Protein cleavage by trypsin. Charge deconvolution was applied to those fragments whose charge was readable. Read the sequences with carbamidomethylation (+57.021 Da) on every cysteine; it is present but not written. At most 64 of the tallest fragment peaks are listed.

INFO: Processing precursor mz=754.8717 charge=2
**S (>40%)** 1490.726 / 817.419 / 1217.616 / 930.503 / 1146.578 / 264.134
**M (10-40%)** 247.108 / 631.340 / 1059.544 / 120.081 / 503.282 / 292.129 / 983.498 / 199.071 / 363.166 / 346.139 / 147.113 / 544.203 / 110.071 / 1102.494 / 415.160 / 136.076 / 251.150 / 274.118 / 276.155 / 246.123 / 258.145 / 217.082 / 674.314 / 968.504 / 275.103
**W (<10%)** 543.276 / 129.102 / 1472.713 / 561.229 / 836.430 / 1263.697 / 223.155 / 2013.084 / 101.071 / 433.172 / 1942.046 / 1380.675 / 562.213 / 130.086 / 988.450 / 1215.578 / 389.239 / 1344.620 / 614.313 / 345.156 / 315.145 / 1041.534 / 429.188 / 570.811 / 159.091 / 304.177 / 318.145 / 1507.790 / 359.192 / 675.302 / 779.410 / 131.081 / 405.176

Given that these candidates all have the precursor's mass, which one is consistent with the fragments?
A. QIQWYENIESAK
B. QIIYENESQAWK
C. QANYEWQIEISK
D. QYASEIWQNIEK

D: QYASEIWQNIEK. Matching the b and y ions to the spectrum gives 2 for A, 2 for B, 2 for C and 13 for D.

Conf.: 99%
Annotated peaks: 817.419 y6+ | 1217.616 y10+ | 930.503 y7+ | 1146.578 y9+ | 264.134 a2+ | 631.340 y5+ | 1059.544 y8+ | 503.282 y4+ | 292.129 b2+ | 199.071 internal SE-H2O | 363.166 b3+ | 346.139 b3-NH3+ | 147.113 y1+ | 1102.494 b9-H2O+ | 136.076 imm(Y) | 274.118 b2-H2O+ | 276.155 y2+ | 258.145 y2-H2O+ | 217.082 internal SE | 674.314 b6-H2O+ | 275.103 b2-NH3+ | 129.102 y1-H2O+ | 561.229 b5-H2O+ | 101.071 a1+ | 433.172 b4-NH3+ | 1380.675 y11+ | 562.213 b5-NH3+ | 130.086 y1-NH3+ | 988.450 b8-H2O+ | 1215.578 b10-H2O+ | 389.239 y3+ | 1344.620 b11-H2O+ | 614.313 y5-NH3+ | 345.156 b3-H2O+ | 315.145 internal WQ | 1041.534 y8-H2O+ | 429.188 internal WQN | 159.091 imm(W) | 675.302 b6-NH3+